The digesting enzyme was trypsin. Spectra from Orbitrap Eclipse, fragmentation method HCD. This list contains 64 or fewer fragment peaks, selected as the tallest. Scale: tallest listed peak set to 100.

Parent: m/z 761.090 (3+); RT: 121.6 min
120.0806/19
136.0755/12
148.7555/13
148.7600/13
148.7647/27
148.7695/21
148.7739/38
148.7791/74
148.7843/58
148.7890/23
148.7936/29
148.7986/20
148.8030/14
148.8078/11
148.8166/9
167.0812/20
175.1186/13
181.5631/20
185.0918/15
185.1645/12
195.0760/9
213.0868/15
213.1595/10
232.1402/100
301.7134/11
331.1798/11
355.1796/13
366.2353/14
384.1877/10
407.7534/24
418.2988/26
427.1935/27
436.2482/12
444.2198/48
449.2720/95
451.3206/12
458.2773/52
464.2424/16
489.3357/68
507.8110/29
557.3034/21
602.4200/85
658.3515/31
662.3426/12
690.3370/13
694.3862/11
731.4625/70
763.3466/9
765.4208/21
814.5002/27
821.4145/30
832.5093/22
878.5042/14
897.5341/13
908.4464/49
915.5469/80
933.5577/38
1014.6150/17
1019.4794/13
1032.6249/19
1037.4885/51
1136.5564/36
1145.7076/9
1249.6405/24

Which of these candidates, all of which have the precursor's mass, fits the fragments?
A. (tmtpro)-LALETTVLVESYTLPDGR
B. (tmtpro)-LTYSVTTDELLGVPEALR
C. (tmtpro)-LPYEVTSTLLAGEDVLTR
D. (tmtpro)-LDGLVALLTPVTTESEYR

Best fit: A

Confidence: 90%
Interpreted peaks:
136.0755	Y immonium
175.1186	y1
185.0918	int PD-CO
185.1645	int VL-CO
213.0868	int PD
213.1595	int VL
232.1402	y2
418.2988	b1
427.1935	y4-NH3
444.2198	y4
489.3357	b2
557.3034	y5
602.4200	b3
658.3515	y6
731.4625	b4
814.5002	b5-H2O
821.4145	y7
832.5093	b5
908.4464	y8
915.5469	b6-H2O
933.5577	b6
1014.6150	b7-H2O
1019.4794	y9-H2O
1032.6249	b7
1037.4885	y9
1136.5564	y10
1145.7076	b8
1249.6405	y11